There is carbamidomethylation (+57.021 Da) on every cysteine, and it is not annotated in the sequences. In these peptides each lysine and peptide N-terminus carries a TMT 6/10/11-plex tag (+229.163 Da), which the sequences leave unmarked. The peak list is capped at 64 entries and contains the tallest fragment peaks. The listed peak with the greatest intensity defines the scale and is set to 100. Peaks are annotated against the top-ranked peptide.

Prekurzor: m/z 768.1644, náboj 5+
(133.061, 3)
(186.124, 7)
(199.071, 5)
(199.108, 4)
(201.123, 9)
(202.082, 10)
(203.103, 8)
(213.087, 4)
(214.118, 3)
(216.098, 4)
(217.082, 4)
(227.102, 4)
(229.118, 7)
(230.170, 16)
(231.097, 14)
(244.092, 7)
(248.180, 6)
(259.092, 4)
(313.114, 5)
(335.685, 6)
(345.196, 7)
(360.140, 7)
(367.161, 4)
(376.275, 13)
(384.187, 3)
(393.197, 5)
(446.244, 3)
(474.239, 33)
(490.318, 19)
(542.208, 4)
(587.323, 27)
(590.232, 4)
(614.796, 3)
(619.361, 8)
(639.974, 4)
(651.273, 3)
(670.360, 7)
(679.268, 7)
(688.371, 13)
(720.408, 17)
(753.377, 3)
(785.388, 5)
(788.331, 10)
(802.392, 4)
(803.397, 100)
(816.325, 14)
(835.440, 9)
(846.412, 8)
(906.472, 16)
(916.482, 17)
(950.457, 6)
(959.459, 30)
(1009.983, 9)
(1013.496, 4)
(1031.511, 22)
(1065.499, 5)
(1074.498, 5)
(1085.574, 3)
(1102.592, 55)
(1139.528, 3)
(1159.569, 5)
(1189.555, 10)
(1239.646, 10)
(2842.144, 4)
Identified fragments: {"186.124": "int. NV-CO", "199.071": "int. TD-H2O", "199.108": "int. TP", "201.123": "int. VT", "202.082": "int. SN", "203.103": "int. TE-CO", "213.087": "int. TE-H2O", "214.118": "int. NV", "216.098": "int. QS", "217.082": "int. TD", "227.102": "int. PE", "229.118": "int. DL", "230.170": "tag ion", "231.097": "int. TE", "244.092": "int. DQ", "259.092": "int. EE", "345.196": "b1", "360.140": "int. TEE", "376.275": "y1", "446.244": "a2", "474.239": "b2", "490.318": "y2", "542.208": "int. PEGEE", "587.323": "b3", "619.361": "y3", "639.974": "y15(3+)", "670.360": "b4-H2O", "679.268": "int. PEGEEH", "688.371": "b4", "720.408": "y4", "753.377": "y11(2+)", "785.388": "b5-H2O", "803.397": "b5", "835.440": "y5", "846.412": "y13(2+)", "906.472": "y6", "916.482": "b6", "950.457": "y15-H2O(2+)", "959.459": "y15(2+)", "1009.983": "y16(2+)", "1013.496": "b7-H2O", "1031.511": "b7", "1065.499": "y17-H2O(2+)", "1074.498": "y17(2+)", "1085.574": "y8-NH3", "1102.592": "y8", "1159.569": "b8", "1189.555": "y19(2+)", "1239.646": "y9"}
Best match: DELTDLDQSNVTEETPEGEEHHPVADTENK
Assignment confidence: 99%
Close rivals: none
Modifications: only the fixed ones; Monoisotopic mass: 3835.7914 Da; Matched intensity: 88%; Cleavages seen: 22 of 29; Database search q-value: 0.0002; Protein's organism: Homo sapiens; Observed mass: 3835.786 Da; Residues whose order the peaks leave open: S9-V11, T12-E13, P16-E17, G18-E19, E20-H21, P23-V24

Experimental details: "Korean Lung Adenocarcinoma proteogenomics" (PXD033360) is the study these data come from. Species: Homo sapiens. enzyme=trypsin. Fragment spectra were generated by HCD and measured on Q Exactive.